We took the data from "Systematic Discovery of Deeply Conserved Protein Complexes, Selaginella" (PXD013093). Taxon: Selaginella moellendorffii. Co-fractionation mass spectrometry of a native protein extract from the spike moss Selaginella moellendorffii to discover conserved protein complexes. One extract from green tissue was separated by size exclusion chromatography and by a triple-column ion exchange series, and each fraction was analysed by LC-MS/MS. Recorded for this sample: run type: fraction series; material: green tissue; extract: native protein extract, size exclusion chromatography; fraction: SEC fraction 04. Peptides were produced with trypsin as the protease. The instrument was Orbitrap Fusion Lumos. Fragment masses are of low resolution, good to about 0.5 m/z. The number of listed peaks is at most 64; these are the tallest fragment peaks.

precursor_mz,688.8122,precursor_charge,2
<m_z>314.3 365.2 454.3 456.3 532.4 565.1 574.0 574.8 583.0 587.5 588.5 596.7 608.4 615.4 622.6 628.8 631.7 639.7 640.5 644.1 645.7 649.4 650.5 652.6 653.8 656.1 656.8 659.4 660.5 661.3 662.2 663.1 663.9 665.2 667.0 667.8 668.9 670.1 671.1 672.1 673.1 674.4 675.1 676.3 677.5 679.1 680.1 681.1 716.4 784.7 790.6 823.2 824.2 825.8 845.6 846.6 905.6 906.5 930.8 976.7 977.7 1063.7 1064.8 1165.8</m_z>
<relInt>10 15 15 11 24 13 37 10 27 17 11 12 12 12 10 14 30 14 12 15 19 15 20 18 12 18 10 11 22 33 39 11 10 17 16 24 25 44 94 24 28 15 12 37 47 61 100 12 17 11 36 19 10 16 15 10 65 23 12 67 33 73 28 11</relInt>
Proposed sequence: DPTSADEEGTGAVK 0.99
Elemental formula: C55H89N15O26
Precursor mass error: -0.3 ppm
Intensity explained: 40%
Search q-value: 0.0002
Order taken from the database: G9-K14
Fragment assignments: 314.3: b(3), 454.3: b(5)-18, 532.4: y(6), 583.0: y(12)(2+), 587.5: b(6), 631.7: y(13)(2+), 661.3: y(7), 680.1: p-18(2+), 716.4: b(7), 790.6: y(8), 845.6: b(8), 846.6: b(8) 13C, 905.6: y(9), 906.5: y(9) 13C, 976.7: y(10), 977.7: y(10) 13C, 1063.7: y(11), 1064.8: y(11) 13C